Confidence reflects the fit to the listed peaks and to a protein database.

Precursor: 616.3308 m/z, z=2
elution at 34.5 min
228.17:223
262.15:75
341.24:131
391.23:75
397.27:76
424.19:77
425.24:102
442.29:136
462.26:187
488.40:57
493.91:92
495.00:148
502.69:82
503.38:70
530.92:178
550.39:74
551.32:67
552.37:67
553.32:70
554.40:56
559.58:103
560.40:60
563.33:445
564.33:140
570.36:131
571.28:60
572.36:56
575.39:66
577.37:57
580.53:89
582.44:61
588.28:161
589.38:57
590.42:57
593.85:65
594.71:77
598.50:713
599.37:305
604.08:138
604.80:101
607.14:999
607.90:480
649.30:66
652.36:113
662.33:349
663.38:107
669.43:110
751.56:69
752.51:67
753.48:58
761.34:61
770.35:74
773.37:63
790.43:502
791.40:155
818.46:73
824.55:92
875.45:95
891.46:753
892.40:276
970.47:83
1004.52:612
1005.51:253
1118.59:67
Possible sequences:
#1 LNLTQVTAEDK 0.99
Formula: C52H90N14O20
Explained intensity: 63%
Bond coverage: 9 of 10
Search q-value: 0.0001
Protein match: histone acetyltransferase (CHLRE_03g186500v5, A0A2K3DY38)
Protein positions: 729-739
Species: Chlamydomonas reinhardtii
Neutral mass: 1230.647 Da
Fragment assignments: 262.15 is y2 | 391.23 is y3 | 462.26 is y4 | 563.33 is y5 | 662.33 is y6 | 790.43 is y7 | 891.46 is y8 | 1004.52 is y9 | 1118.59 is y10 | 228.17 is b2 | 341.24 is b3 | 442.29 is b4 | 570.36 is b5 | 669.43 is b6 | 770.35 is b7 | 970.47 is b9 | 773.37 is y7-17 | 493.91 is y9-18(2+) | 424.19 is b4-18 | 425.24 is b4-17 | 552.37 is b5-18 | 553.32 is b5-17 | 652.36 is b6-17 | 824.55 is b8-17 | 607.14 is precursor-18(2+) | 564.33 is y5+i | 571.28 is b5+i | 663.38 is y6+i | 791.40 is y7+i | 892.40 is y8+i | 1005.51 is y9+i

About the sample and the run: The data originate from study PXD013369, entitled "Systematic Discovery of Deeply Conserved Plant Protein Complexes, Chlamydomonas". Material from Chlamydomonas reinhardtii was analysed. Sample conditions: run type: fraction series; material: whole cells; fraction: 50. Digested with trypsin. The experiment used CID for fragmentation. Fragment m/z values are accurate only to about 0.5.